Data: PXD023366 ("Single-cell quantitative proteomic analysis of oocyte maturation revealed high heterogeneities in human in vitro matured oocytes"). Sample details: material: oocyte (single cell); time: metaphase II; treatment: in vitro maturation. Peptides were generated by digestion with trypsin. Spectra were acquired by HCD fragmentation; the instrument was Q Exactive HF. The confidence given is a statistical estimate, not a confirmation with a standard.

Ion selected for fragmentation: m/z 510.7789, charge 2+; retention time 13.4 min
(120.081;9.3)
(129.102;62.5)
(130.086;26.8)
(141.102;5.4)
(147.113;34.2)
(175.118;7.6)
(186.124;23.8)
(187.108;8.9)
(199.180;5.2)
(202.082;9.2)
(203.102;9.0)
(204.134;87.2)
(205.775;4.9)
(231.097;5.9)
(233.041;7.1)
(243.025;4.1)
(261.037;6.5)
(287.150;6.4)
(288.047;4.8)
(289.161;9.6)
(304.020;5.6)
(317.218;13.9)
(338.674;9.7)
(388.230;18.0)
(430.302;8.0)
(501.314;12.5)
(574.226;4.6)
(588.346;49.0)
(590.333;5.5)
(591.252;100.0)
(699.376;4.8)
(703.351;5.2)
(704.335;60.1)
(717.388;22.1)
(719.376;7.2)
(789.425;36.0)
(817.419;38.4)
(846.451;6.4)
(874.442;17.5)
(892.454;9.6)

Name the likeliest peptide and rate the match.
- FRDGDILGK: very high

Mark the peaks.
120.081: immonium F
129.102: y(1)-H2O
130.086: y(1)-NH3
147.113: y(1)
186.124: y(2)-H2O
187.108: y(2)-NH3
204.134: y(2)
287.150: b(2)-NH3
317.218: y(3)
430.302: y(4)
574.226: b(5)-NH3
591.252: b(5)
704.335: b(6)
789.425: a(7)
817.419: b(7)
846.451: a(8)
874.442: b(8)

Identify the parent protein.
10 kDa heat shock protein, mitochondrial (HSPE1, P61604), residues 91 to 99.

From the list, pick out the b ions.
b5, b6, b7 and b8.

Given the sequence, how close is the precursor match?
Calculated m/z: 510.7773; error: +3.2 ppm.